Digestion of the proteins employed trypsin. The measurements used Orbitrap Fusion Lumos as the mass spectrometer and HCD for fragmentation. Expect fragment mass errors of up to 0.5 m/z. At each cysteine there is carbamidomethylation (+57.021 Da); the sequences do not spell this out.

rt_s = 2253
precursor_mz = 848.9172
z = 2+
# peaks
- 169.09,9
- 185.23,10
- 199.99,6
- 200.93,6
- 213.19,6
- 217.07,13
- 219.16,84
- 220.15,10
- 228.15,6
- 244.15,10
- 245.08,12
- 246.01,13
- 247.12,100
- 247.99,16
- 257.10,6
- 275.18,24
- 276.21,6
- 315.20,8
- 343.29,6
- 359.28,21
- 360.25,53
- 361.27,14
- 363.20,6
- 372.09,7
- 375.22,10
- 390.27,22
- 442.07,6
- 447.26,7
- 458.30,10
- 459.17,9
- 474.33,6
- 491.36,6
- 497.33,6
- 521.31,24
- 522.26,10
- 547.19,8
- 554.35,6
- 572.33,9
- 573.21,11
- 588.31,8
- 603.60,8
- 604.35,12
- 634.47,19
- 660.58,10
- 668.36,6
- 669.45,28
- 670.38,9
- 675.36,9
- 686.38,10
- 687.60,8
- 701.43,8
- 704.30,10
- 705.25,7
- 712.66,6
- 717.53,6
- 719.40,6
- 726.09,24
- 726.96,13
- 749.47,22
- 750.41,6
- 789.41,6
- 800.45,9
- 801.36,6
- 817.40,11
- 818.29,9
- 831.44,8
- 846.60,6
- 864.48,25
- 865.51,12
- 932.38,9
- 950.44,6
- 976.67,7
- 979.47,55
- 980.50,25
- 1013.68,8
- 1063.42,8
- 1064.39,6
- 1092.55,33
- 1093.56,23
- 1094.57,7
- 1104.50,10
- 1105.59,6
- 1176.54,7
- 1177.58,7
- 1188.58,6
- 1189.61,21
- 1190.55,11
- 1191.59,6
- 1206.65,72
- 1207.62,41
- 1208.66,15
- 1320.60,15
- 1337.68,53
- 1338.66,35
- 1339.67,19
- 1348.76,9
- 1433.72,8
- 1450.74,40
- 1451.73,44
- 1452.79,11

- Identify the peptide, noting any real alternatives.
  * FVLMNLDDDIMDKK, 99%

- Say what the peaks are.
  247.12 -> b2, 219.16 -> a2, 1206.65 -> y10, 979.47 -> y8, 360.25 -> b3, 1337.68 -> y11, 1451.73 -> y12 iso1, 1207.62 -> y10 iso1, 1450.74 -> y12, 1338.66 -> y11 iso1, 1092.55 -> y9, 669.45 -> y11^2+, 864.48 -> y7, 980.50 -> y8 iso1, 726.09 -> y12^2+, 521.31 -> y4, 275.18 -> y2, 1093.56 -> y9 iso1, 749.47 -> y6, 390.27 -> y3, 1189.61 -> y10-17, 634.47 -> y5, 1320.60 -> y11-17, 361.27 -> b3 iso1, 865.51 -> y7 iso1, 1190.55 -> y10-17 iso1, 522.26 -> y4 iso1, 1433.72 -> y12-17, 588.31 -> b5-17, 701.43 -> b6-17, 1063.42 -> b9, 1176.54 -> b10, 1064.39 -> b9 iso1, 750.41 -> y6 iso1, 1188.58 -> y10-18, 491.36 -> b4

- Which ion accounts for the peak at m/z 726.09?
  The peak at m/z 726.09 is assigned to y12^2+, which represents the last 12 residues (LMNLDDDIMDKK), charge 2+.

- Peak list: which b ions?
  b2, b3, b4, b9 and b10.

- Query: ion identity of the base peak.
  m/z 247.12 corresponds to b2, i.e. the first 2 residues (FV), charge 1+.